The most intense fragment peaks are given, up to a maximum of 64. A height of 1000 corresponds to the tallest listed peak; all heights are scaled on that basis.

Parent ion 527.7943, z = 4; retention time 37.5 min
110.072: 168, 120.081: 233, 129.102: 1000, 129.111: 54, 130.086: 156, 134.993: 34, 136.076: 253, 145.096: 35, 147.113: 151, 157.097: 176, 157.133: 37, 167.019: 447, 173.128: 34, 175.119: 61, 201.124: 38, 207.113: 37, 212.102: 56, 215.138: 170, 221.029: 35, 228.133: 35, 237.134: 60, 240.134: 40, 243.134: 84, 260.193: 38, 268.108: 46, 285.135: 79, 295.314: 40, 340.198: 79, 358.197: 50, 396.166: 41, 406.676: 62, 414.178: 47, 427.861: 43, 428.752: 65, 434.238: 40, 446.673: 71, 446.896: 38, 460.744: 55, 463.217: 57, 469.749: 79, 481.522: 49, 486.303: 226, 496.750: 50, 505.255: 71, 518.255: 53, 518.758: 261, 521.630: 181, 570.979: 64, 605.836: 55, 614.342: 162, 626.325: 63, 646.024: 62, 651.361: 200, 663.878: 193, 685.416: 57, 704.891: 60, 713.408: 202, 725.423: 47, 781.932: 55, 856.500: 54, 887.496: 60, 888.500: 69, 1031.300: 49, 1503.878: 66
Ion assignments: H immonium 110.072, F immonium 120.081, a2 129.102, y1-NH3 130.086, y1 147.113, b2 157.097, internal SL-CO 173.128, internal SL 201.124, internal PN 212.102, internal IE-CO 215.138, internal LN 228.133, internal HV 237.134, internal IE 243.134, internal FH 285.135, internal KPN 340.198, internal EFH-H2O 396.166, internal EFH 414.178, y7^2+ 428.752, y4 486.303, y14^3+ 521.630, y11-NH3^2+ 605.836, y11^2+ 614.342, y17^3+ 651.361, y12^2+ 663.878, y13-NH3^2+ 704.891, y13^2+ 713.408, y6-NH3 725.423, y7 856.500
ID: GVIEFHVVGNSLNQKPNKK
How sure: 0.90
Lower-ranked matches: nothing close
Calculated monoisotopic mass: 2107.1538 Da
Precursor error: -2.7 ppm
Bond coverage: 8 of 18
From protein: Histone acetyltransferase KAT2B (KAT2B, Q92831)
Observed mass: 2107.148 Da

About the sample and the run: The origin of the sample is Homo sapiens. Peptides were produced with trypsin as the protease. MS/MS fragmentation: HCD.